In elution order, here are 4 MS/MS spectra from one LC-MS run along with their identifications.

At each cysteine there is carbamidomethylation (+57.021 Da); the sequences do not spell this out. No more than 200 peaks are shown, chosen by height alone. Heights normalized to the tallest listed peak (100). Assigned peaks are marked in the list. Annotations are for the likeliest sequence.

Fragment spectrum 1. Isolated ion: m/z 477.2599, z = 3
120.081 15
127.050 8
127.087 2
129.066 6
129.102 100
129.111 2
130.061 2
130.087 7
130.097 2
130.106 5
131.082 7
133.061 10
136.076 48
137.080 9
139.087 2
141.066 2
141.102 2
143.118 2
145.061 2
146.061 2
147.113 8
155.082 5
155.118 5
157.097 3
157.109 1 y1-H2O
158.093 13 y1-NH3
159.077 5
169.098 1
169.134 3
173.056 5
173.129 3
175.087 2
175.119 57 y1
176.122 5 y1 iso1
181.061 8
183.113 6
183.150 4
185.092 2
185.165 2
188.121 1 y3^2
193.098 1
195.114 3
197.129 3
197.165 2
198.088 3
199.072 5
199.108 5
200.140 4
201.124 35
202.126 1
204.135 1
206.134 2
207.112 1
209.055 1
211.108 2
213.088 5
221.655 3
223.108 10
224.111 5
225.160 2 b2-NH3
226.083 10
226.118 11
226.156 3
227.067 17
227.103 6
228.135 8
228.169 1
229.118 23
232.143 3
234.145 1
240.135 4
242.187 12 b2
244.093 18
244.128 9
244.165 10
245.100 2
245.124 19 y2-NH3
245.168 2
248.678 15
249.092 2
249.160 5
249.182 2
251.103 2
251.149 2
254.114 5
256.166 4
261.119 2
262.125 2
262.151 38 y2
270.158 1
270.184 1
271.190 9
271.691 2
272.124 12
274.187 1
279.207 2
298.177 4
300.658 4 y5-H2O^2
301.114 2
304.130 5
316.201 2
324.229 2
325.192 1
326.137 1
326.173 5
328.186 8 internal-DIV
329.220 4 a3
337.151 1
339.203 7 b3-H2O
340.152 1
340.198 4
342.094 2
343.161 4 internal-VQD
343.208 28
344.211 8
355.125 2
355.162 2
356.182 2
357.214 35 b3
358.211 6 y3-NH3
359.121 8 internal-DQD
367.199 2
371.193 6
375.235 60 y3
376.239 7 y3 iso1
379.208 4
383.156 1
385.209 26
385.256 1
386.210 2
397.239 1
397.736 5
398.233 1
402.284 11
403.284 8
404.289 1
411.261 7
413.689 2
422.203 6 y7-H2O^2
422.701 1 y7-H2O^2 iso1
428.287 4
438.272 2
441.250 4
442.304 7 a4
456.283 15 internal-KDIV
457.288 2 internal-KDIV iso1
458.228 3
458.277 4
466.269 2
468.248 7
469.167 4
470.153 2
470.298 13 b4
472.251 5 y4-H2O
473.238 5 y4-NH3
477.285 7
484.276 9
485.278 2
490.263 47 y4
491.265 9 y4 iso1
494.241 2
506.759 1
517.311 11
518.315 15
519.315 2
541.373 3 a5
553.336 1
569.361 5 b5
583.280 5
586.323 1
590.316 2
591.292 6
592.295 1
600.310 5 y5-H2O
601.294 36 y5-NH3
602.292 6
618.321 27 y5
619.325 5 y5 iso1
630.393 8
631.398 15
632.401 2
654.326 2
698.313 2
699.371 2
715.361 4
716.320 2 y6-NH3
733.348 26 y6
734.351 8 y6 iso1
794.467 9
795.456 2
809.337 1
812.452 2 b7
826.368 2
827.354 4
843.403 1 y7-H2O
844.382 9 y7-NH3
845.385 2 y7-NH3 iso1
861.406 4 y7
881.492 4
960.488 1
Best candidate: LKDIVQDQDLSR 99%
Theoretical neutral mass: 1428.7573 Da
Mass error: +0.4 ppm
Stretches of unproven order: L1-K2

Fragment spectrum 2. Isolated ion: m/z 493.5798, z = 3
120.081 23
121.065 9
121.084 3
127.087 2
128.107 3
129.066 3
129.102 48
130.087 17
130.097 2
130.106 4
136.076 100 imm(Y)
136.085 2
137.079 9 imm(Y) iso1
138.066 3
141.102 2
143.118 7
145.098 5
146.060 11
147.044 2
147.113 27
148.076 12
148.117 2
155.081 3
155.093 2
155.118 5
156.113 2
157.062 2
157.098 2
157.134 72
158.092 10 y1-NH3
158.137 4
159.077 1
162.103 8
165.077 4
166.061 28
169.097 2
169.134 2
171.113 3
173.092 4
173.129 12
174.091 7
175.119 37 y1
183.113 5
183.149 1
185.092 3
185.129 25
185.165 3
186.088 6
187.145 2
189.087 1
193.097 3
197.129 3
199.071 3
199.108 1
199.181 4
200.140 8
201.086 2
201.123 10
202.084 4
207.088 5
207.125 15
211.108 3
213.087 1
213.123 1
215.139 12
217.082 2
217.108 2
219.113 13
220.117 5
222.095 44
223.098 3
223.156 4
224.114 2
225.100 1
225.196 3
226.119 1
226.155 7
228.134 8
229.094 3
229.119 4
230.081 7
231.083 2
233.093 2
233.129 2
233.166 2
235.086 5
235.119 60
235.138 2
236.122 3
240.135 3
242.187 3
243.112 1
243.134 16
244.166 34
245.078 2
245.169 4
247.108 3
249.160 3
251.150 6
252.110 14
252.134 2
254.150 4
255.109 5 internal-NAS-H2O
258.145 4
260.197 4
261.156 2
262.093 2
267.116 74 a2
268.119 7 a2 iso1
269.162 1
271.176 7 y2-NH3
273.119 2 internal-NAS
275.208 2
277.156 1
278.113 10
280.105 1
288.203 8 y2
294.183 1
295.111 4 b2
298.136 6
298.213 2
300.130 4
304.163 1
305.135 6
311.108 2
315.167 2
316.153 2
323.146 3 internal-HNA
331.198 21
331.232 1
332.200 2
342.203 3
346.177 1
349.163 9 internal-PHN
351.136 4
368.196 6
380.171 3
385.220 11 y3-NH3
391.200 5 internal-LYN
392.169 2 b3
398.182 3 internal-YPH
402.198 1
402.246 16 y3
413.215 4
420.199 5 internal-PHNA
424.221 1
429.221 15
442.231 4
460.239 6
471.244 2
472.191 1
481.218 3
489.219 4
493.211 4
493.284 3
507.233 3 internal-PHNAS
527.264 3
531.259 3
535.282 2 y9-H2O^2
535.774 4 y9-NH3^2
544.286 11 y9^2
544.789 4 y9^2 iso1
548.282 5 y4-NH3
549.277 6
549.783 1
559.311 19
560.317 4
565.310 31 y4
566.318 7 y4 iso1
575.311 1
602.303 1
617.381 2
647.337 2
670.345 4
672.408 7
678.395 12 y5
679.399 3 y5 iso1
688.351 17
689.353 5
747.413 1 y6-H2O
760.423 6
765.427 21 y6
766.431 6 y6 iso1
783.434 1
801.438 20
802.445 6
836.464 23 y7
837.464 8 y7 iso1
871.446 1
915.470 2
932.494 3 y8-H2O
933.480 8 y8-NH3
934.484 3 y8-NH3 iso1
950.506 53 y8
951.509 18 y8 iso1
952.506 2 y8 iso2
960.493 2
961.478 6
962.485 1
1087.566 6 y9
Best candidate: MYPHNASLYNIR 99%
Theoretical neutral mass: 1477.7136 Da
Mass error: +2.7 ppm
Stretches of unproven order: M1-Y2

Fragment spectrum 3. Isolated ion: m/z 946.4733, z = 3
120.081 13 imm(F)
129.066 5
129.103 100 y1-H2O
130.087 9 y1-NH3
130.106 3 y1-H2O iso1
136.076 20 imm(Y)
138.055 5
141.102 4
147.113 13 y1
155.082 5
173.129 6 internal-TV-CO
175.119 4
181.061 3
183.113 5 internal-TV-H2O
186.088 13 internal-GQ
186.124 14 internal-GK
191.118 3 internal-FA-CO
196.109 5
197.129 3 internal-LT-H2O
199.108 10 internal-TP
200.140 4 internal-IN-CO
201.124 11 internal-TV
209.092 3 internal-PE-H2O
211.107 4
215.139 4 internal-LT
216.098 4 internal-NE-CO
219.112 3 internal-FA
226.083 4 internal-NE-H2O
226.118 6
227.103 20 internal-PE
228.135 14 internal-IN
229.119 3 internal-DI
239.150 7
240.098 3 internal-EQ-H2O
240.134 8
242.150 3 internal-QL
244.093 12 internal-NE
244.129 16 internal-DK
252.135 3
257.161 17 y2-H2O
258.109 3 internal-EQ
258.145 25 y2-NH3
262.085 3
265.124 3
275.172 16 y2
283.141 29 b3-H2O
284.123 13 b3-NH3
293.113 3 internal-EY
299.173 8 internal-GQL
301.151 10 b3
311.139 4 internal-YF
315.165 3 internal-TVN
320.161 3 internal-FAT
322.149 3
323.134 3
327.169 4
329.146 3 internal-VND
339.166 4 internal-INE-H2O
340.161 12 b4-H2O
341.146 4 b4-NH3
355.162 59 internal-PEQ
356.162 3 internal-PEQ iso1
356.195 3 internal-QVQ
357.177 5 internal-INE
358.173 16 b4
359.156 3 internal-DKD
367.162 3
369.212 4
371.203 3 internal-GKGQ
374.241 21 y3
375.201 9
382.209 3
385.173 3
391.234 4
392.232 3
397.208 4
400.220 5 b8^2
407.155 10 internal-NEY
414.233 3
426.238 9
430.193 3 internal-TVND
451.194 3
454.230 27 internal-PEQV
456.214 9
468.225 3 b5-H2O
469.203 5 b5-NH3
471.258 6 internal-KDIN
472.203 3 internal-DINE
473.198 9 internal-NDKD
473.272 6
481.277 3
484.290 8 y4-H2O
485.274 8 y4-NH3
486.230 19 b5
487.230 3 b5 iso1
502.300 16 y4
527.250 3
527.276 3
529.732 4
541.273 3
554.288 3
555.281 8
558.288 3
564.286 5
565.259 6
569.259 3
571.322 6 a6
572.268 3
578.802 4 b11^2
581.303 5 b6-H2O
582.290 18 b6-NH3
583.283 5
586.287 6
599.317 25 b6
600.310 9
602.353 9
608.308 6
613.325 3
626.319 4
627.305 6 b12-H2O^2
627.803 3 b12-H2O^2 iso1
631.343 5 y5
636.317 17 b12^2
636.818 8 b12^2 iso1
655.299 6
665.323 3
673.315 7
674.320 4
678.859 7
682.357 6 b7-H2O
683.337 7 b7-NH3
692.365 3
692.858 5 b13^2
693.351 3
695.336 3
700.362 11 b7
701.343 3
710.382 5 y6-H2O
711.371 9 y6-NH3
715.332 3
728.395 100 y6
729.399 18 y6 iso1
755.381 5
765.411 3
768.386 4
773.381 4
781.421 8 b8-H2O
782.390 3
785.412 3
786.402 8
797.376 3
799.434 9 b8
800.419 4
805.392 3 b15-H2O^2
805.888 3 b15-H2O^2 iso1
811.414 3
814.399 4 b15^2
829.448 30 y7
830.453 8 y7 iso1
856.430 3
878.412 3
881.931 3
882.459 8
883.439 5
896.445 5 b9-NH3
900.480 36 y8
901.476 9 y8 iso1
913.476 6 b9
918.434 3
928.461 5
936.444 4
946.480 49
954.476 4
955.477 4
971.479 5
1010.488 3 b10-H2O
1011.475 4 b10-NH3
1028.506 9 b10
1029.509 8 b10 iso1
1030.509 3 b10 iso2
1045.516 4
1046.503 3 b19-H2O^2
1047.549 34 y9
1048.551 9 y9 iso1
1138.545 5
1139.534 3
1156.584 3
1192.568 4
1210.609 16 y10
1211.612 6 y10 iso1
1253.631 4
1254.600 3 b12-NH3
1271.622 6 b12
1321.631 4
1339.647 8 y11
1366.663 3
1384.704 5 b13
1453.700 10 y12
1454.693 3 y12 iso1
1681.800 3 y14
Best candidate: DGKGQLTVNDKDINEYFATPEQVQK 98%
Theoretical neutral mass: 2836.3879 Da
Mass error: +3.6 ppm
Stretches of unproven order: D1-K3

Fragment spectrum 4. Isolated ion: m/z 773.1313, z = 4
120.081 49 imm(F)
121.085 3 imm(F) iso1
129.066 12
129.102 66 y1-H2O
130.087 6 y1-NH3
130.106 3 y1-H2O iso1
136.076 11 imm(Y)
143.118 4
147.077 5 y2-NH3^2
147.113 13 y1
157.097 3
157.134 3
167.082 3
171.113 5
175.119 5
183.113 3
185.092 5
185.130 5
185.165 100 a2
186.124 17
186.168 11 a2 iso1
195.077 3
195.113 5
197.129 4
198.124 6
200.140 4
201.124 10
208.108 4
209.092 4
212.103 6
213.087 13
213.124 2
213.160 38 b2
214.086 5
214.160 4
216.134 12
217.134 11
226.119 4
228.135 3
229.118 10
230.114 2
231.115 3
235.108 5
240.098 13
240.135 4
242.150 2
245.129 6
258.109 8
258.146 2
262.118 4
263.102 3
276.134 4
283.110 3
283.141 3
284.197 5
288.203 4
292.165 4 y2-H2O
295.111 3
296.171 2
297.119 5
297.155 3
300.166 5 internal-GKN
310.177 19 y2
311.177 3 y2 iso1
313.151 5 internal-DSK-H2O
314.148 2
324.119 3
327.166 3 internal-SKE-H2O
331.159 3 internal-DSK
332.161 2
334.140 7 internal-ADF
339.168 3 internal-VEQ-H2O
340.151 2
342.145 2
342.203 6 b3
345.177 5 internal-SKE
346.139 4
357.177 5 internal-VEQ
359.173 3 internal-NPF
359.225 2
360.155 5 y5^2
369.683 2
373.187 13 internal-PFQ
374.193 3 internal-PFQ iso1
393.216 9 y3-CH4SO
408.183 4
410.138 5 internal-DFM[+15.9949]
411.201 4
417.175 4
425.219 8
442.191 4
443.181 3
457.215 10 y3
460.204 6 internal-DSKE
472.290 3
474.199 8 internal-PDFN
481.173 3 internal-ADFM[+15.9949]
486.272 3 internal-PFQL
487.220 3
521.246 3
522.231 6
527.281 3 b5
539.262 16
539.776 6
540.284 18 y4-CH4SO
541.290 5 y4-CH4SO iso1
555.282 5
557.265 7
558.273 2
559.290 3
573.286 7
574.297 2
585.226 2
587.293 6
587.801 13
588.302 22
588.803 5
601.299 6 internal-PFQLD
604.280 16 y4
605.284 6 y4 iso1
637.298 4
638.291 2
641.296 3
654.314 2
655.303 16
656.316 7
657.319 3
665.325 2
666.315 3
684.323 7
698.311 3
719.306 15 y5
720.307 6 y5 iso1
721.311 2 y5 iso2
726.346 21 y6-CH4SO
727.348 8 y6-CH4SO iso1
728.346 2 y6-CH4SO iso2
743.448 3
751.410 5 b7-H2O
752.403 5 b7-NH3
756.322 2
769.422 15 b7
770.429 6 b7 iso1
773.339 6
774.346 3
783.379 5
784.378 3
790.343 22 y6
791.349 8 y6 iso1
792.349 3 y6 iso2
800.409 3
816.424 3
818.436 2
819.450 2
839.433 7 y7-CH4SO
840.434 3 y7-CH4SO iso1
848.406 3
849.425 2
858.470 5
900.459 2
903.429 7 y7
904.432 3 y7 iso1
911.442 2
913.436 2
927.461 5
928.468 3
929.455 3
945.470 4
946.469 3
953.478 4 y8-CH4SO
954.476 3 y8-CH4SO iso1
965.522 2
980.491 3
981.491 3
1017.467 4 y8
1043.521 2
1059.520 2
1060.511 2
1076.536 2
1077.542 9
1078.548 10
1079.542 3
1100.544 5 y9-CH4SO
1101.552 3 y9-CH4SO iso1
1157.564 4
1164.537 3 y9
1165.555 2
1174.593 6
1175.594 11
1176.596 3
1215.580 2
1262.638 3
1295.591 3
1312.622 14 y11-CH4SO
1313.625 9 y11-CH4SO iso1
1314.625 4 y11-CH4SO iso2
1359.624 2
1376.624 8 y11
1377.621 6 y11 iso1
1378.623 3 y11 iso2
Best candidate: LVEQGKNPFQLDSKEPDFNLADFM[+15.9949]YK 90%
Theoretical neutral mass: 3088.4852 Da
Mass error: +3.5 ppm
Stretches of unproven order: L1-V2, Q4-G5, K6-N7, P8-E15, P16-D17

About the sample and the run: The sample originates from Treponema denticola ATCC 35405. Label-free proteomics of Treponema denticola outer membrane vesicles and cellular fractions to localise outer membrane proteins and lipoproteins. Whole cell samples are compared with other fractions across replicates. Sample conditions: strain: ATCC 35405. The proteins had been digested by trypsin. Fragment spectra were generated by HCD and measured on Q Exactive.